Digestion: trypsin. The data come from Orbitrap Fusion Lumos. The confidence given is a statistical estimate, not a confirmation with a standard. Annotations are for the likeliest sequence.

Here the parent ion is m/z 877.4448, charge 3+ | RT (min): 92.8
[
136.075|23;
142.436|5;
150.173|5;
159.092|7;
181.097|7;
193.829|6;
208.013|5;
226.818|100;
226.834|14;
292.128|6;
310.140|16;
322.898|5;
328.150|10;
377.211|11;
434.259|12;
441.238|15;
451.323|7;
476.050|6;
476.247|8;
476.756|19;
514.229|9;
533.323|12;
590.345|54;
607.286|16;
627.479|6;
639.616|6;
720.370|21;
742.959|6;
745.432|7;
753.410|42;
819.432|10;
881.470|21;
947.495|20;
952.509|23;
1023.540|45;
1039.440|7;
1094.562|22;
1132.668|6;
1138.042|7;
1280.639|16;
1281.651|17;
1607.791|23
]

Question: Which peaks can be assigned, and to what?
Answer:
ion	m/z
y4+	476.247
y5+ +M	607.286
y6+ +L	720.370
y7+ +V	819.432
y8+ +Q	947.495
y9+ +F	1094.562
y10+ +W	1280.639
y13+ +PTE	1607.791
b1+ +[TMTpro]-E	434.259
b2+ +V	533.323
b3+ +G	590.345
b4+ +Y	753.410
b5+ +Q	881.470
b6+ +A	952.509
b7+ +A	1023.540
internal YQ	292.128
internal PTE-H2O	310.140
internal PTE	328.150
internal PTEW	514.229
imm Y	136.075
imm W	159.092
y10+ M+1	1281.651

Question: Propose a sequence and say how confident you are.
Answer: [TMTpro]-EVGYQAAPTEWFQVLMTAER
Certainty: confident, 99%

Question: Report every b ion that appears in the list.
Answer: b1, b2, b3, b4, b5, b6 and b7.

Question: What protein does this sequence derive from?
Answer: Uncharacterized protein (Bd2852, Q6MJC8), residues 35 to 54.